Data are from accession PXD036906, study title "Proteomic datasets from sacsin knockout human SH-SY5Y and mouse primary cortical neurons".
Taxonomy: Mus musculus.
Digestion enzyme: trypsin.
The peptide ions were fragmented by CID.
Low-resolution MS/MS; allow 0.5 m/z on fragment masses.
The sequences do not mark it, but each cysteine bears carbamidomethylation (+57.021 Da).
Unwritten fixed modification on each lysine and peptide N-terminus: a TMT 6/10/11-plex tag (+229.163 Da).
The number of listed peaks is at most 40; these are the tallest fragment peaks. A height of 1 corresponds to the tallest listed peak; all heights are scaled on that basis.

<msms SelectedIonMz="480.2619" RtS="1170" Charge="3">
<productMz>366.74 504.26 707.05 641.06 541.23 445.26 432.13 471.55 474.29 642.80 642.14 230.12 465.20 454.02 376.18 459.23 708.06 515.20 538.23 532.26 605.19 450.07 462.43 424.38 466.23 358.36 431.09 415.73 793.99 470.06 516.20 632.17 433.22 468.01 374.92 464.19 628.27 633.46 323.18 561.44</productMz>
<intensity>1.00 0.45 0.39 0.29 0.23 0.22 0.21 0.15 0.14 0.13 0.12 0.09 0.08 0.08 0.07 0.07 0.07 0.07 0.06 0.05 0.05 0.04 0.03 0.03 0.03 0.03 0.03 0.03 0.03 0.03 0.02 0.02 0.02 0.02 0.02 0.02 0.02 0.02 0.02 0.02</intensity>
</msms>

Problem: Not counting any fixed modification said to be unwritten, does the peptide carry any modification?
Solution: No modification to report.

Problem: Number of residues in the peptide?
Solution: The peptide has 8 residues.

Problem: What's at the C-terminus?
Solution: Lysine, K.

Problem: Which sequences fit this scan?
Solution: SDCDSIRK
How sure: 0.99

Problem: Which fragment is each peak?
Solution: 376.18 = y1, 366.74 = y4^2, 424.38 = y5^2, 504.26 = y6^2, 432.13 = b2, 707.05 = b4, 454.02 = b6^2, 445.26 = b6-H2O^2, 474.29 = precursor-H2O^3, 433.22 = b2 13C, 708.06 = b4 13C

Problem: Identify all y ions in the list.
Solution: y1, y4, y5 and y6.